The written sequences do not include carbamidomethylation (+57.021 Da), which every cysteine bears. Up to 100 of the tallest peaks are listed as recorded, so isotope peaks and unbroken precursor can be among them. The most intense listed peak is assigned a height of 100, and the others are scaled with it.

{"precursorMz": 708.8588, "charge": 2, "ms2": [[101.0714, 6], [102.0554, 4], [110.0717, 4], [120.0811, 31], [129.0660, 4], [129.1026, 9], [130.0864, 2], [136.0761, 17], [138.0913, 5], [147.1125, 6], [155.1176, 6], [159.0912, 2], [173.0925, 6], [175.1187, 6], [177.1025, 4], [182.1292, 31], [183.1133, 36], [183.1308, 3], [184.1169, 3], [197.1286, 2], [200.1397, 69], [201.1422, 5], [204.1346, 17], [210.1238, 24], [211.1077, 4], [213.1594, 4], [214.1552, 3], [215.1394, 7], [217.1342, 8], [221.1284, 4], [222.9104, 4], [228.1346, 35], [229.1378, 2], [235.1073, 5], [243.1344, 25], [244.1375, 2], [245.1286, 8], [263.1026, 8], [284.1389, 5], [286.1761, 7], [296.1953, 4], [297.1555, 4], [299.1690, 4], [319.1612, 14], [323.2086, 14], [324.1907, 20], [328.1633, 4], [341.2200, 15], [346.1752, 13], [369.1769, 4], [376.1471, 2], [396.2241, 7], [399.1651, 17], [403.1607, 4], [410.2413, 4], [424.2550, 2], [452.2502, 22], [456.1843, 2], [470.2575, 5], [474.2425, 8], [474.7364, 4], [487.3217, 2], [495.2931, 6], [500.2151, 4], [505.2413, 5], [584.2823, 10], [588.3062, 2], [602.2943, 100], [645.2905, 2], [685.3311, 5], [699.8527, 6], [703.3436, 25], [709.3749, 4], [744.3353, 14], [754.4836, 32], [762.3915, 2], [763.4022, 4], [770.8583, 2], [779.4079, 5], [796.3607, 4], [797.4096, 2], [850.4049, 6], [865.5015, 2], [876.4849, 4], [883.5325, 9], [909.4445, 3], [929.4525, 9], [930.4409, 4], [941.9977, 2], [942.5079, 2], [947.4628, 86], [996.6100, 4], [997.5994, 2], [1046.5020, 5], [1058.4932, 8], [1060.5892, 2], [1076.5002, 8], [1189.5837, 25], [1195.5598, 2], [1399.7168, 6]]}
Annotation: 602.29 is y5; 947.46 is y8; 200.14 is a2; 228.13 is b2; 120.08 is imm F; 703.34 is y6; 1189.58 is y10; 243.13 is internal LE; 210.12 is b2-H2O; 452.25 is b4-H2O; 324.19 is b3-NH3; 399.17 is internal PWD; 204.13 is y2; 341.22 is b3; 323.21 is b3-H2O; 744.34 is internal PFTPWD; 319.16 is y3; 346.18 is internal PFT; 584.28 is y5-H2O; 129.10 is y1-H2O; 929.45 is y8-H2O; 1076.50 is y9; 474.24 is y8(2+); 217.13 is internal PF-CO; 245.13 is internal PF; 1058.49 is y9-H2O; 215.14 is internal LE-CO; 147.11 is y1; 850.40 is y7; 101.07 is a1; 699.85 is parent-H2O(2+); 505.24 is y4; 201.14 is a2+i; 685.33 is y6-H2O; 284.14 is internal PW; 470.26 is b4; 500.22 is internal TPWD; 213.16 is internal VL; 328.16 is internal PFT-H2O; 930.44 is y8-NH3; 102.06 is imm E; 211.11 is b2-NH3; 797.41 is b7-H2O; 159.09 is imm W; 1195.56 is b10-H2O; 130.09 is y1-NH3; 229.14 is b2+i; 244.14 is internal LE+i
Proposed peptide: QVLEPFTPWDGK - 99%
Mods: none
Molecular formula: C67H97N15O19
Theoretical neutral mass: 1415.7085 Da
Mass error: -3.9 ppm
Matched intensity: 71%
Neutral mass: 1415.703 Da
Specificity: one end was not made by the enzyme
Stretches of unproven order: Q1-V2

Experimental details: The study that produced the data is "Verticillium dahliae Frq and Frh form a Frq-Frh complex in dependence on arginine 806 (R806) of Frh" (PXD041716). Material from Verticillium dahliae JR2 was analysed. Mycelia grown 2 days in simulated xylem medium in light; GFP-trap pull-down; chloroform-methanol extraction; trypsin digestion with RapiGest; StageTip cleanup; LC-MS/MS on Q Exactive HF (HCD); MaxQuant/Perseus label-free analysis. Protein digestion was performed with trypsin. Data acquired on Q Exactive HF. Processing: isotope clusters collapsed and converted to charge 1; other peaks left as measured.